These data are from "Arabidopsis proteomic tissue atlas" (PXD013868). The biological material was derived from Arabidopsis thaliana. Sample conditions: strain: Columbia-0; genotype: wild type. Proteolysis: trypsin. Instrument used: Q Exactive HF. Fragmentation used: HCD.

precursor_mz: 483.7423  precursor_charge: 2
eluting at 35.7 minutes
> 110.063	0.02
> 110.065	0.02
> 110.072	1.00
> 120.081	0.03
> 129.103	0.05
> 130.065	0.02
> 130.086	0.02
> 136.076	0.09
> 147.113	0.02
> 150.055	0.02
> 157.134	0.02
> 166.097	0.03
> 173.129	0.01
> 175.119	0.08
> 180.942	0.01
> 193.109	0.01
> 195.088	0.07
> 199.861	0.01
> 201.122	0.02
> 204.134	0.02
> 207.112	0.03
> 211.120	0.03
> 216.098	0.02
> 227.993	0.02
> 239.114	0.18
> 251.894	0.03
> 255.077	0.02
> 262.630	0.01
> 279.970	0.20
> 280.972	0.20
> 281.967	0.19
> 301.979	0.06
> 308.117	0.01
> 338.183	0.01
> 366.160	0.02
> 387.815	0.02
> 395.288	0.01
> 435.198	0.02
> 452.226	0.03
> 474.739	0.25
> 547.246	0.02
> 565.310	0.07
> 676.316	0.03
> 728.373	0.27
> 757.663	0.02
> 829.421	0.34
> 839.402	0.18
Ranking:
  HTYLNYR (0.50)
  HTYINYR (0.50)
Precursor neutral mass: 965.470 Da
Peak annotations for the leading candidate: imm H = 110.072 | imm Y = 136.076 | y1 = 175.119 | a2 = 211.120 | b2 = 239.114 | y2 = 338.183 | y3-NH3 = 435.198 | y3 = 452.226 | precursor-H2O++ = 474.739 | y4 = 565.310 | y5 = 728.373 | y6 = 829.421